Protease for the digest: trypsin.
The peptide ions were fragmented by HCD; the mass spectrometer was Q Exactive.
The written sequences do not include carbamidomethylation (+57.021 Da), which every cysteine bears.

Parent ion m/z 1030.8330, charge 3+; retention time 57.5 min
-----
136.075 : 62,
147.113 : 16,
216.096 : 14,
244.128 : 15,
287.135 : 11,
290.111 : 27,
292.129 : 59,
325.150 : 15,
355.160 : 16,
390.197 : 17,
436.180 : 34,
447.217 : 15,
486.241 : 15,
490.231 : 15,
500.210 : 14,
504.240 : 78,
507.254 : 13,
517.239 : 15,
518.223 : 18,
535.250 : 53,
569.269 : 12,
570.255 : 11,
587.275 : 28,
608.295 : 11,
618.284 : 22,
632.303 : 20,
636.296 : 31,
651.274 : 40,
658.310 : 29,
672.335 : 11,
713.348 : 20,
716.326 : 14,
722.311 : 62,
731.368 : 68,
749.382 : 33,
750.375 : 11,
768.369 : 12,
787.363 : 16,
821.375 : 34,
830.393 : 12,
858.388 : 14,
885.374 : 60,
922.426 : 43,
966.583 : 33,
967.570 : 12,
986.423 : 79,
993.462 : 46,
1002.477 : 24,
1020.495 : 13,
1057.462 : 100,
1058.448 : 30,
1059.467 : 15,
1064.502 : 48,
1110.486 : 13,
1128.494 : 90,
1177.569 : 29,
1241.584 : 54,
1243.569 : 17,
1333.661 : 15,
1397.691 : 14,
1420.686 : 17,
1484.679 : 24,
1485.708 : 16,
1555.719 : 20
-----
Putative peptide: GSYQVTIGDVGTASQAASGVLAATYAM(+15.99)GGNEK 99%
PTMs: oxidation on M27
Calculated mass: 3089.4612 Da
Precursor mass error: +5.2 ppm
Measured neutral mass: 3089.477 Da
Peak labels:
Y immonium: 136.08
y1: 147.11
int SQ: 216.10
int SGV: 244.13
int ASQ: 287.14
b3-H2O: 290.11
int YQ: 292.13
y3: 390.20
b4: 436.18
y4: 447.22
y5: 504.24
a5: 507.25
b5-H2O: 517.24
b5-NH3: 518.22
b5: 535.25
y6-CH4SO: 587.28
b6-H2O: 618.28
b6: 636.30
y6: 651.27
y7-CH4SO: 658.31
y7: 722.31
b7-H2O: 731.37
b7: 749.38
y8-CH4SO: 821.38
y8: 885.37
y9-CH4SO: 922.43
y9: 986.42
y10-CH4SO: 993.46
b10-H2O: 1002.48
b10: 1020.50
y10: 1057.46
y11-CH4SO: 1064.50
y11-H2O: 1110.49
y11: 1128.49
y12: 1241.58
y14-CH4SO: 1333.66
y16: 1555.72